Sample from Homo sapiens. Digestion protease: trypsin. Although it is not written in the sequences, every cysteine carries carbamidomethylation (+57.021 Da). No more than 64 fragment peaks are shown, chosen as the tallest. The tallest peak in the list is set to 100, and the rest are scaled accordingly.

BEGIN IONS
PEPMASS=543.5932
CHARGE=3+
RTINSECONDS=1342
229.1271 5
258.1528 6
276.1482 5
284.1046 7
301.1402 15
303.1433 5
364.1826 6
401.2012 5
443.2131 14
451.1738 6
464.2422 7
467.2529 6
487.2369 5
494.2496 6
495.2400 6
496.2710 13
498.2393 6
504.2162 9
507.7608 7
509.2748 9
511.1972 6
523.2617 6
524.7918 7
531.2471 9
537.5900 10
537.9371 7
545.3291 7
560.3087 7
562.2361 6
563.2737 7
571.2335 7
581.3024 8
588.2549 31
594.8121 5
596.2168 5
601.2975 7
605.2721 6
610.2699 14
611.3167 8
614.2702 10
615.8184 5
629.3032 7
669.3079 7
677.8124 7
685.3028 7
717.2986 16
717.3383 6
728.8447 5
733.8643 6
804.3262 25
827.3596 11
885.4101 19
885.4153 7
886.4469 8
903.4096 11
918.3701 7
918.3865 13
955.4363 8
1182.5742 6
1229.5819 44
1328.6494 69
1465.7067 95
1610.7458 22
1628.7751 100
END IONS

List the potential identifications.
YHVSEKPY[Phospho]GIVEK (99%)

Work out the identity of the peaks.
443.2131 -> y7²⁺, 511.1972 -> internal PY[Phospho]GI, 537.5900 -> precursor-H2O³⁺, 545.3291 -> y5, 562.2361 -> b9-H2O²⁺, 571.2335 -> b9²⁺, 885.4101 -> y7, 1229.5819 -> y10, 1328.6494 -> y11, 1465.7067 -> y12, 1628.7751 -> precursor

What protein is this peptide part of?
NADH dehydrogenase [ubiquinone] 1 beta subcomplex subunit 6 (NDUFB6, O95139), residues 88 to 100.

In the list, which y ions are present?
y5, y7, y10, y11 and y12.